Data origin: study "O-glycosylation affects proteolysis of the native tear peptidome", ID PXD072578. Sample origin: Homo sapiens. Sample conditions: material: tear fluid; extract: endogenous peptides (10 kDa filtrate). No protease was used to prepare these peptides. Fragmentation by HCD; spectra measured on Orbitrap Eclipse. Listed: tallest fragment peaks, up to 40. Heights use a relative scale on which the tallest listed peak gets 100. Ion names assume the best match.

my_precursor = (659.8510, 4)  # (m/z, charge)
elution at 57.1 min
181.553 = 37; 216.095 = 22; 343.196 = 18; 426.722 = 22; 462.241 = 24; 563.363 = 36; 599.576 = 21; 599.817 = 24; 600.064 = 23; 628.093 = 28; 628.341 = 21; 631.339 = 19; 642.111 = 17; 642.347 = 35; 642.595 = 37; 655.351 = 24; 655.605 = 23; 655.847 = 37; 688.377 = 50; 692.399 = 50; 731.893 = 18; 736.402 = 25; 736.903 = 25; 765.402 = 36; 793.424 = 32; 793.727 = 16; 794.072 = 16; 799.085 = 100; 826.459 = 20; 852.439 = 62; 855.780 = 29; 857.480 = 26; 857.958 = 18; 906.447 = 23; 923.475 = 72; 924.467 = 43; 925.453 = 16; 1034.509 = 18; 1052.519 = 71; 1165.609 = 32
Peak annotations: y4 (563.363), y5 +E (692.399), y6 +C(cam) (852.439), y6(2+) (426.722), y7 +A (923.475), y7(2+) (462.241), y8 +E (1052.519), y9 +L (1165.609), y11(2+) +PL (688.377), y12(2+) +S (731.893), y19(3+) (765.402), y20(3+) +T (799.085), y22(3+) +GI (855.780), b4 (343.196), b12(2+) (631.339), b14(2+) +PL (736.402), b16(2+) +LE (857.480), y7-NH3 (906.447), y8-H2O (1034.509), parent-H2O(4+) (655.351), parent-NH3(4+) (655.605), int(TN) (216.095), b14(2+) M+1 (736.903)
Proposed sequence: AGITNLKKC(cam)STSPLLEAC(cam)EFLRK, 99%
Modifications: carbamidomethylation on C9 and carbamidomethylation on C18
Mass error: -2.9 ppm
Explained intensity: 65%
Backbone bonds with an ion: 11 of 22
From protein: Lactotransferrin (LTF, P02788)
Position in protein: 688-710
Precursor neutral mass: 2635.375 Da